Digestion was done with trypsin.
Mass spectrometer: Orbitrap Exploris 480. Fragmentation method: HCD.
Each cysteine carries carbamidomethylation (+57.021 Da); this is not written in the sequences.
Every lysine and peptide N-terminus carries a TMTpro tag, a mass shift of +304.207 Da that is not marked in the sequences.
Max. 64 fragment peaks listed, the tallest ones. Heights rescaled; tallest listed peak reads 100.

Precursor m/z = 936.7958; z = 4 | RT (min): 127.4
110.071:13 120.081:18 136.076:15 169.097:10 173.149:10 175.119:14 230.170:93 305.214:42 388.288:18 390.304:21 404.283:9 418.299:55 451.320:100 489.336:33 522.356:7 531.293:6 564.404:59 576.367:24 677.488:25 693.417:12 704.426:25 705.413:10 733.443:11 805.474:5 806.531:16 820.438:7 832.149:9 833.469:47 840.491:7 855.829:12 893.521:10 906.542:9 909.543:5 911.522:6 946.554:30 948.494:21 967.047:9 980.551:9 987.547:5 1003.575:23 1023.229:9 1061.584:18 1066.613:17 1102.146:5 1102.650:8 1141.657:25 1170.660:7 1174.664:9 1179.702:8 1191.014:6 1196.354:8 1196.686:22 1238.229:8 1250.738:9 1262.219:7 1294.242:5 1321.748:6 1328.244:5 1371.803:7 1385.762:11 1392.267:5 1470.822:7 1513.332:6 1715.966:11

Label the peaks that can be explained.
451.32 y1 +K | 564.40 y2 +L | 677.49 y3 +I | 806.53 y4 +E | 1066.61 y6 +ME | 1179.70 y7 +L | 1250.74 y8 +A | 906.54 y10++ +KE | 418.30 b1 +I | 489.34 b2 +A | 576.37 b3 +S | 704.43 b4 +Q | 833.47 b5 +E | 946.55 b6 +L | 1003.58 b7 +G | 1385.76 b11 | 909.54 b12++ +K | 967.05 b13++ +D | 832.15 b15+++ +KE | 855.83 b16+++ +A | 893.52 b17+++ +L | 1023.23 b20+++ +MEE | 390.30 a1 | 805.47 a5 | 169.10 int(PA) | 305.21 intact tag

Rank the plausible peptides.
* IASQELGPAVDKDKEALMEEILK | 0.99